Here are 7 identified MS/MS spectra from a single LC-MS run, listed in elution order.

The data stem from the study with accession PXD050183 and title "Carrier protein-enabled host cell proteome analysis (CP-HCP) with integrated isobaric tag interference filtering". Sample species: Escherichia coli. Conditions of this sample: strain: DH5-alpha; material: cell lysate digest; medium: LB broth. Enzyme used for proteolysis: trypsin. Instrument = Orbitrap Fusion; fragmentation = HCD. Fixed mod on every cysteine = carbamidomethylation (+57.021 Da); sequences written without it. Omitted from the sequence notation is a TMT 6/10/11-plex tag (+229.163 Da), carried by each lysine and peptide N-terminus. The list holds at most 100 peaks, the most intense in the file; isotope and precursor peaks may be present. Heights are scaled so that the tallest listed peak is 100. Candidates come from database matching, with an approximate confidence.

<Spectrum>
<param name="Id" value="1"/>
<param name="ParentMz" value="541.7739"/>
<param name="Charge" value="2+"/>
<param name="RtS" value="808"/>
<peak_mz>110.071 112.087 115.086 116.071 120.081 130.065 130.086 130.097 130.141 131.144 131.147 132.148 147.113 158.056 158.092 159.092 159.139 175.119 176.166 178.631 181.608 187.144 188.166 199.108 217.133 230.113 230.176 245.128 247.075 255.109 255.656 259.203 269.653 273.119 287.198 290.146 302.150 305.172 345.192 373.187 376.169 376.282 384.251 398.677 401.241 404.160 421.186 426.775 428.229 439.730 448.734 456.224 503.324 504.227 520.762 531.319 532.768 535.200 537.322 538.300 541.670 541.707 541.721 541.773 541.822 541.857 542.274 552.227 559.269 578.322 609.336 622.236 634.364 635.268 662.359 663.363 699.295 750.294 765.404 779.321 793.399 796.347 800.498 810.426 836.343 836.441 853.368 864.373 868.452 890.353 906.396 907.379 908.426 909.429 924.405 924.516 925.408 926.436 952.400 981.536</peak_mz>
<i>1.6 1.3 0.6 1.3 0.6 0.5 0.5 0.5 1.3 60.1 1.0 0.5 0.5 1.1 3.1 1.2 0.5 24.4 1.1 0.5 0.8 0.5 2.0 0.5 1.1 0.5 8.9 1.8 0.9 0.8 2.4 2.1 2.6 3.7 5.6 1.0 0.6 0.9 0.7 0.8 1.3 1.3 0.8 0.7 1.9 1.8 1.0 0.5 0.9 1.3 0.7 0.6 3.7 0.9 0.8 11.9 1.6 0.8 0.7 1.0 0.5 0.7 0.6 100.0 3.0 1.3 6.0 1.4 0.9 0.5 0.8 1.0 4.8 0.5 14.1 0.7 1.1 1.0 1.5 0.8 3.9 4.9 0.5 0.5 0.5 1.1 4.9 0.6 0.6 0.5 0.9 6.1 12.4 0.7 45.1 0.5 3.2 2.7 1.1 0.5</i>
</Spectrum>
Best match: GPFMMDR
Reliability: 99%
Competing matches: none
Chemical formula: C44[13C]4H76N11[15N]O12S2
Source protein: Threonine--tRNA ligase (thrS, Q8XE27)
Position in protein: 295-301
Species: Escherichia coli
Ions assigned: immonium R-NH3 = 112.087 | immonium F = 120.081 | reporter = 130.141 | reporter = 131.144 | reporter = 131.147 | reporter isotope = 132.148 | y1-NH3 = 158.092 | y1 = 175.119 | internal-PF-CO = 217.133 | internal-PF = 245.128 | internal-MD = 247.075 | y2-NH3 = 273.119 | y2 = 290.146 | internal-PFM = 376.169 | y6++ = 398.677 | y3-NH3 = 404.160 | y3 = 421.186 | parent-H2O++ = 532.768 | y4-NH3 = 535.200 | parent++ = 541.773 | parent++ isotope = 542.274 | y4 = 552.227 | internal-PFMMD = 622.236 | b4 = 662.359 | b4 isotope = 663.363 | y5 = 699.295 | y6-NH3 = 779.321 | b5 = 793.399 | y6 = 796.347 | b6 = 908.426 | b6 isotope = 909.429

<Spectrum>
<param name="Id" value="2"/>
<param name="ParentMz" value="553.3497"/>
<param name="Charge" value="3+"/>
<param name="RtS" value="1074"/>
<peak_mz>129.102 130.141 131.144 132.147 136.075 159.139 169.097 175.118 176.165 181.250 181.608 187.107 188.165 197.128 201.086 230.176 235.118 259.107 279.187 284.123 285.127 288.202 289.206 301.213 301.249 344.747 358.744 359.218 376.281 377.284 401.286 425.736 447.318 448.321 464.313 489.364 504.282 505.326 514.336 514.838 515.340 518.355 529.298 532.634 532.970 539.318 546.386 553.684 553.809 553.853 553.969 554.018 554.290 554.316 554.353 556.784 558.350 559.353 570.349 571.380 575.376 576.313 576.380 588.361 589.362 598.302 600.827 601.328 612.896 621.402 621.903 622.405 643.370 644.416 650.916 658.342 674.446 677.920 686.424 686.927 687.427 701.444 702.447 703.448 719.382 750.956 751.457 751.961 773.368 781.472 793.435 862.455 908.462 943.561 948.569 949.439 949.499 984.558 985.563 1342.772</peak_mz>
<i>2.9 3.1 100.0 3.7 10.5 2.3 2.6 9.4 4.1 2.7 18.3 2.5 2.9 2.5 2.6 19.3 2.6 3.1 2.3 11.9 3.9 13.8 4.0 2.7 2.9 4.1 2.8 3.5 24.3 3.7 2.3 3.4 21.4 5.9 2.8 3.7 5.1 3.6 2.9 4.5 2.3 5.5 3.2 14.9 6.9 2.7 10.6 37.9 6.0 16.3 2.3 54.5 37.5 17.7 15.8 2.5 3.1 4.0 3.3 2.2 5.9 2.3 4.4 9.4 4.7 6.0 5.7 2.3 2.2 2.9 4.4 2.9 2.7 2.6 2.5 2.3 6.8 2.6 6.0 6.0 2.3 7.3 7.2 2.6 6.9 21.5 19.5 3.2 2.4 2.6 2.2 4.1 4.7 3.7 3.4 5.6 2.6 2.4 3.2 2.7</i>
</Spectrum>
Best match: EKPLTITEIR
Reliability: 90%
Competing matches: none
Chemical formula: C69[13C]8H134N16[15N]2O21
Source protein: Xanthine dehydrogenase iron-sulfur-binding subunit (xdhC, Q8X6C4)
Position in protein: 123-132
Species: Escherichia coli
Ions assigned: reporter = 130.141 | reporter = 131.144 | reporter isotope = 132.147 | y1 = 175.118 | y2 = 288.202 | y2 isotope = 289.206 | b2++ = 358.744 | b1 = 359.218 | b5-H2O++ = 505.326 | b5++ = 514.336 | b7-NH3++ = 612.896 | b7++ = 621.402 | b7++ isotope = 621.903 | b7++ 2nd isotope = 622.405
Further peaks fit a co-eluting peptide: AVSTLPADVQAK (3+), giving y1 = 376.281 | y2 = 447.318 | y3 = 575.376 | b4 = 588.361 | y4 = 674.446 | b5 = 701.444 | b8 = 984.558

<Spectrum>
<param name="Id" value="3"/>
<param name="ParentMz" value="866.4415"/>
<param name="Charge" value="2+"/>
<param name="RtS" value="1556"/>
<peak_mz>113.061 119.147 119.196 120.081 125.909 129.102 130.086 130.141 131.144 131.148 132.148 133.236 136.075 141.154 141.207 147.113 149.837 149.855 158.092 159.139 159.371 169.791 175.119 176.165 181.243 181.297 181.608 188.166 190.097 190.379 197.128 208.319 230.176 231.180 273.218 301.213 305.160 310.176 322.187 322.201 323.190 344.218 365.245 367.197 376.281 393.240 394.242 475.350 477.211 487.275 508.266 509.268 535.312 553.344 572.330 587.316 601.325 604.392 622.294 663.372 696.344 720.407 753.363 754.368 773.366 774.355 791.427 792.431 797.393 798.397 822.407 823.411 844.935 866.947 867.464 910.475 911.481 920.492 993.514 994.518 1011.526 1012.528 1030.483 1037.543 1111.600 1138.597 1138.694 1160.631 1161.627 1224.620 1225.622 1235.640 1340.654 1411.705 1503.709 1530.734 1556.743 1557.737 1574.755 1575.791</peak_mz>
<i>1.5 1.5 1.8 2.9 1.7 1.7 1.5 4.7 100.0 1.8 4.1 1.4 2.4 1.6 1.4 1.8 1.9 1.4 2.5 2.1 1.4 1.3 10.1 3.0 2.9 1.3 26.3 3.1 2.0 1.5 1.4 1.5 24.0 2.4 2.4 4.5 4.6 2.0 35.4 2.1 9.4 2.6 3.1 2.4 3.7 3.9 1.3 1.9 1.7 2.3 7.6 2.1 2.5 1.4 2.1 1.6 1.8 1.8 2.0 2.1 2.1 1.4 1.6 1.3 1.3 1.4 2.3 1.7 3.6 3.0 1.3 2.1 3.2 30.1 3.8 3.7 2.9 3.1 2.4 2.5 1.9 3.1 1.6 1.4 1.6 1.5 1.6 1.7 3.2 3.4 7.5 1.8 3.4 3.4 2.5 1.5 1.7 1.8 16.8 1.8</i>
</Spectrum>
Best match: YDSTTLTVGAGDFR
Reliability: 99%
Competing matches: none
Chemical formula: C73[13C]4H119N18[15N]O26
Source protein: DNA topoisomerase 1 (topA, P06612)
Position in protein: 408-421
Species: Escherichia coli
Ions assigned: immonium F = 120.081 | reporter = 130.141 | reporter = 131.144 | reporter = 131.148 | reporter isotope = 132.148 | immonium Y = 136.075 | y1-NH3 = 158.092 | y1 = 175.119 | y2-NH3 = 305.160 | y2 = 322.187 | y2 isotope = 323.190 | a1 = 365.245 | b1 = 393.240 | b1 isotope = 394.242 | y4-NH3 = 477.211 | b2 = 508.266 | b2 isotope = 509.268 | y6 = 622.294 | b4 = 696.344 | b5 = 797.393 | b5 isotope = 798.397 | y8 = 822.407 | b6 = 910.475 | b6 isotope = 911.481 | b7-H2O = 993.514 | b7-H2O isotope = 994.518 | b7 = 1011.526 | y12 = 1224.620 | b13 = 1557.737

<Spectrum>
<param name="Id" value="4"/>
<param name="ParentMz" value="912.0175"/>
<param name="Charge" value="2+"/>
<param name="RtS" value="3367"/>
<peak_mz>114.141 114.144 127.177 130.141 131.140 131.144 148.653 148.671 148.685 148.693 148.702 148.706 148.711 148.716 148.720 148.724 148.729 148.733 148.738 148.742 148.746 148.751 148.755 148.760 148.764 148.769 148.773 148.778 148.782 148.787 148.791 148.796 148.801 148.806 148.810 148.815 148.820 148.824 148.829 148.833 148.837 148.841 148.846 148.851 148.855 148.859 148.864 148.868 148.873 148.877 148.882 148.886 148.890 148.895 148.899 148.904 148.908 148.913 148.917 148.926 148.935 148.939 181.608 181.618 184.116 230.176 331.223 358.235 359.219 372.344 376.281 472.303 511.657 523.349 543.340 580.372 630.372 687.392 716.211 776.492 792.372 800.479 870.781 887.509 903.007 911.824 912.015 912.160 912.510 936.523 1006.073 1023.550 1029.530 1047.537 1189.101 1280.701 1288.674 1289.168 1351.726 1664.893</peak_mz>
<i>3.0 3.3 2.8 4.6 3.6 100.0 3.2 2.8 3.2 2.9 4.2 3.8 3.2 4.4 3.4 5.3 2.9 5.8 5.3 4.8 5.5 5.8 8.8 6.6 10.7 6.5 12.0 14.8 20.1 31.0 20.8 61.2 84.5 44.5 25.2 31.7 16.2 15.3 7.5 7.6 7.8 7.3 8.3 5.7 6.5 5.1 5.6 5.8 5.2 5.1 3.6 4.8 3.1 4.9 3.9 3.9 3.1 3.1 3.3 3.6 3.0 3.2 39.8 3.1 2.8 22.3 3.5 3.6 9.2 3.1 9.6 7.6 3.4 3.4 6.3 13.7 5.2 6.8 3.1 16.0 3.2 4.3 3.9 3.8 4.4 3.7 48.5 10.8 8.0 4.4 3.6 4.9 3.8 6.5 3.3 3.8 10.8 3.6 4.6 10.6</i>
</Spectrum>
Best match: ELASGLSCPVGFK
Reliability: 90%
Competing matches: none
Chemical formula: C76[13C]8H137N17[15N]2O23S
Source protein: Phospho-2-dehydro-3-deoxyheptonate aldolase, Phe-sensitive (aroG, P0AB92)
Position in protein: 174-186
Species: Escherichia coli
Ions assigned: reporter = 130.141 | reporter = 131.140 | reporter = 131.144 | a1 = 331.223 | b1 = 359.219 | y1 = 376.281 | b2 = 472.303 | y2 = 523.349 | b3 = 543.340 | y3 = 580.372 | b4 = 630.372 | b5 = 687.392 | y5 = 776.492 | b6 = 800.479 | b7 = 887.509 | parent-H2O++ = 903.007 | parent++ = 912.015 | parent++ isotope = 912.510 | y6 = 936.523 | y7 = 1023.550 | b8-H2O = 1029.530 | b8 = 1047.537 | y10 = 1280.701 | y11 = 1351.726

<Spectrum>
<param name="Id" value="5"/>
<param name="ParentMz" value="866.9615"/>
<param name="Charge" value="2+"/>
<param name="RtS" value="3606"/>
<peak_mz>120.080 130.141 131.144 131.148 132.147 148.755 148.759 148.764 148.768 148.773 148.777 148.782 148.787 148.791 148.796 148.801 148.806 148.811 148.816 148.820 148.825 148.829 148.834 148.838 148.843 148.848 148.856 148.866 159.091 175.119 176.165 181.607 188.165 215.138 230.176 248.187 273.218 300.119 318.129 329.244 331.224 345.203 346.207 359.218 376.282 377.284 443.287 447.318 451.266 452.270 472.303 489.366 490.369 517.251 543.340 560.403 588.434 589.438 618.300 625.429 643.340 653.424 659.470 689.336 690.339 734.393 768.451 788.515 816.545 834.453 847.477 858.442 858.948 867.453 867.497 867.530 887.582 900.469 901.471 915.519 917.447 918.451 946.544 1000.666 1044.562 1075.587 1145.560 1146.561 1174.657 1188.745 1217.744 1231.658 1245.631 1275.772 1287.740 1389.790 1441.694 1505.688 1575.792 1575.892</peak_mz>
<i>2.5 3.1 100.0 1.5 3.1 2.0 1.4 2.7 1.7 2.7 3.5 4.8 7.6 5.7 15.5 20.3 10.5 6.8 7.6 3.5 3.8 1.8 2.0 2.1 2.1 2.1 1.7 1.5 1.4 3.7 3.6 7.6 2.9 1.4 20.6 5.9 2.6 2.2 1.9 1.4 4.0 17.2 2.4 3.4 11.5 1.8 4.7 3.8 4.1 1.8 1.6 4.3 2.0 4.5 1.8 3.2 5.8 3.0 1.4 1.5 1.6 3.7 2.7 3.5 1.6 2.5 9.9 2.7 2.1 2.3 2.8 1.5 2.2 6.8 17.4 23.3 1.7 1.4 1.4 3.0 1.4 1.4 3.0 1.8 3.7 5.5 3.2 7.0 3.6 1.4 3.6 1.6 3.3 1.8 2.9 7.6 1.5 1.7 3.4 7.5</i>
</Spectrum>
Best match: ELAENNPLGDYLR
Reliability: 90%
Competing matches: none
Chemical formula: C73[13C]4H122N19[15N]O25
Source protein: Protein FdhE (fdhE, Q8X8B9)
Position in protein: 43-55
Species: Escherichia coli
Ions assigned: reporter = 130.141 | reporter = 131.144 | reporter = 131.148 | reporter isotope = 132.147 | y1 = 175.119 | a1 = 331.224 | b1 = 359.218 | y3 = 451.266 | y3 isotope = 452.270 | b2 = 472.303 | b3 = 543.340 | parent-NH3++ = 858.442 | parent-NH3++ isotope = 858.948 | b6 = 900.469 | b6 isotope = 901.471

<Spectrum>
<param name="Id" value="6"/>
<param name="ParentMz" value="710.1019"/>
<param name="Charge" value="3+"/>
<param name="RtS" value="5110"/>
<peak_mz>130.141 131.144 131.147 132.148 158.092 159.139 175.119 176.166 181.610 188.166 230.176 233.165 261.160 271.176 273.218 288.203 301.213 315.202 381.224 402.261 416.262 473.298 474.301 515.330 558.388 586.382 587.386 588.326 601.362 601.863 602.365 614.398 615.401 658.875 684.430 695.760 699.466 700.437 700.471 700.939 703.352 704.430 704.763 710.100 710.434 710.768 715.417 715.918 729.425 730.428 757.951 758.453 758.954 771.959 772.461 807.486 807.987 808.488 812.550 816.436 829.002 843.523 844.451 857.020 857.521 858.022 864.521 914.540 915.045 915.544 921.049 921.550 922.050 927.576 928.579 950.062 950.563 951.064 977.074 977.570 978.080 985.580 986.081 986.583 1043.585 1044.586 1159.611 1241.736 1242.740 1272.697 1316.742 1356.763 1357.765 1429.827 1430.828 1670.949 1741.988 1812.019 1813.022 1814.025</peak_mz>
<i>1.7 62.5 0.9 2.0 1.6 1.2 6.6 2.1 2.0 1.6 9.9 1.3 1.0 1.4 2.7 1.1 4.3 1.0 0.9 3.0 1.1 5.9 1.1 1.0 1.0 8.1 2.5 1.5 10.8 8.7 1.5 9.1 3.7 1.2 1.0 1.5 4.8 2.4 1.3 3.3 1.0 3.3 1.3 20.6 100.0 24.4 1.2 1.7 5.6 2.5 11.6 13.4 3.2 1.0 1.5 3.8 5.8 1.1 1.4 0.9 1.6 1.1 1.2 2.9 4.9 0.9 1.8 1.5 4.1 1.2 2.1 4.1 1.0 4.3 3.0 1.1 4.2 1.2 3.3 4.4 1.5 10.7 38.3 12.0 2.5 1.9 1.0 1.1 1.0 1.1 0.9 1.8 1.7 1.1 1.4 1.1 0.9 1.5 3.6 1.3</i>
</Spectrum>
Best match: ATALILDKDDVVQLR
Reliability: 99%
Competing matches: none
Chemical formula: C89[13C]8H168N22[15N]2O28
Source protein: Multidrug resistance protein MdtE (mdtE, P37636)
Position in protein: 317-331
Species: Escherichia coli
Ions assigned: reporter = 130.141 | reporter = 131.144 | reporter = 131.147 | reporter isotope = 132.148 | y1-NH3 = 158.092 | y1 = 175.119 | y2-NH3 = 271.176 | a1 = 273.218 | y2 = 288.203 | b1 = 301.213 | b2 = 402.261 | y3 = 416.262 | b3 = 473.298 | b3 isotope = 474.301 | y4 = 515.330 | a4 = 558.388 | b4 = 586.382 | b4 isotope = 587.386 | internal-DKD = 588.326 | y8++ = 601.362 | y8++ isotope = 601.863 | y8++ 2nd isotope = 602.365 | y5 = 614.398 | y5 isotope = 615.401 | y9++ = 658.875 | b5 = 699.466 | b9++ = 700.437 | b5 isotope = 700.471 | b9++ isotope = 700.939 | internal-DKDD = 703.352 | parent-NH3+++ = 704.430 | parent-NH3+++ isotope = 704.763 | parent+++ = 710.100 | y10++ = 715.417 | y10++ isotope = 715.918 | y6 = 729.425 | y6 isotope = 730.428 | b10++ = 757.951 | b10++ isotope = 758.453 | b10++ 2nd isotope = 758.954 | y11++ = 771.959 | y11++ isotope = 772.461 | b11++ = 807.486 | b11++ isotope = 807.987 | b11++ 2nd isotope = 808.488 | b6 = 812.550 | y7 = 844.451 | b12++ = 857.020 | b12++ isotope = 857.521 | b12++ 2nd isotope = 858.022 | y14++ = 914.540 | b13++ = 921.049 | b13++ isotope = 921.550 | b13++ 2nd isotope = 922.050 | b7 = 927.576 | b7 isotope = 928.579 | b14++ = 977.570 | b14++ isotope = 978.080 | y9 = 1316.742 | y10 = 1429.827 | y10 isotope = 1430.828

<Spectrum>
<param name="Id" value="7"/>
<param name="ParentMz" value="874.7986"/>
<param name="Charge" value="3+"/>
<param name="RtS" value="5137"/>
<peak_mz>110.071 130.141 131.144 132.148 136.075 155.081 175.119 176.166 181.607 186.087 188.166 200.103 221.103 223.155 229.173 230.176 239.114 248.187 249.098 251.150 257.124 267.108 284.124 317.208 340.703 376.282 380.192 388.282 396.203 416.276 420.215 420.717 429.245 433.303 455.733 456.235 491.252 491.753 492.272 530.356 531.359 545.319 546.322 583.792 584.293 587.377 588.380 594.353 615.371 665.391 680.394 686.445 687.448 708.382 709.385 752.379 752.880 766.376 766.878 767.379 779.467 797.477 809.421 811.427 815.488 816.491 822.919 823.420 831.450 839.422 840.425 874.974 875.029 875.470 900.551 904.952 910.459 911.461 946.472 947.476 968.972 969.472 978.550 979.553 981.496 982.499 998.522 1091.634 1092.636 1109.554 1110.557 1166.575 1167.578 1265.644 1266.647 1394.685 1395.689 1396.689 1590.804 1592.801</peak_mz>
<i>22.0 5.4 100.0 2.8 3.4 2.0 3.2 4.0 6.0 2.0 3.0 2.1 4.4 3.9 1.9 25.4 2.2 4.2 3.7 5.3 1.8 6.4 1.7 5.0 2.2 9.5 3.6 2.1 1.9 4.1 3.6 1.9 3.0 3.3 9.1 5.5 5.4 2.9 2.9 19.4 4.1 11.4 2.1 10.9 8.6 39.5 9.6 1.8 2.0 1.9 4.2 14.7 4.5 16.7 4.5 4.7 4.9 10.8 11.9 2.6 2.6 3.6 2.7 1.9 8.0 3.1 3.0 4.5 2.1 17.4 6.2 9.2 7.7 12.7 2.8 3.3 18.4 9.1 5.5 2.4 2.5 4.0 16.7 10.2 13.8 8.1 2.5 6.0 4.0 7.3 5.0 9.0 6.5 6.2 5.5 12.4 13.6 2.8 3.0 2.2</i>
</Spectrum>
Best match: SVEYMAAQGVEHLYEVGPGK
Reliability: 99%
Competing matches: none
Chemical formula: C112[13C]8H186N26[15N]2O35S
Source protein: Malonyl CoA-acyl carrier protein transacylase (fabD, Q8X8I7)
Position in protein: 260-279
Species: Escherichia coli
Ions assigned: immonium H = 110.071 | reporter = 130.141 | reporter = 131.144 | reporter isotope = 132.148 | immonium Y = 136.075 | internal-GP = 155.081 | internal-QG = 186.087 | internal-AQ = 200.103 | internal-HL-CO = 223.155 | internal-EH-CO = 239.114 | internal-EH-H2O = 249.098 | internal-HL = 251.150 | internal-AQG = 257.124 | internal-EH = 267.108 | b1 = 317.208 | y1 = 376.282 | internal-EHL = 380.192 | a2 = 388.282 | b2 = 416.276 | y2 = 433.303 | y3 = 530.356 | y3 isotope = 531.359 | b3 = 545.319 | b3 isotope = 546.322 | y4 = 587.377 | y4 isotope = 588.380 | y5 = 686.445 | y5 isotope = 687.448 | b4 = 708.382 | b4 isotope = 709.385 | b12++ = 766.376 | b12++ isotope = 766.878 | b12++ 2nd isotope = 767.379 | y6-H2O = 797.477 | a5 = 811.427 | y6 = 815.488 | y6 isotope = 816.491 | b13++ = 822.919 | b13++ isotope = 823.420 | b5 = 839.422 | b5 isotope = 840.425 | b6 = 910.459 | b6 isotope = 911.461 | b15++ = 968.972 | b15++ isotope = 969.472 | y7 = 978.550 | y7 isotope = 979.553 | b7 = 981.496 | b7 isotope = 982.499 | y8 = 1091.634 | y8 isotope = 1092.636 | b8 = 1109.554 | b8 isotope = 1110.557 | b9 = 1166.575 | b9 isotope = 1167.578 | b10 = 1265.644 | b10 isotope = 1266.647 | b11 = 1394.685 | b11 isotope = 1395.689 | b11 2nd isotope = 1396.689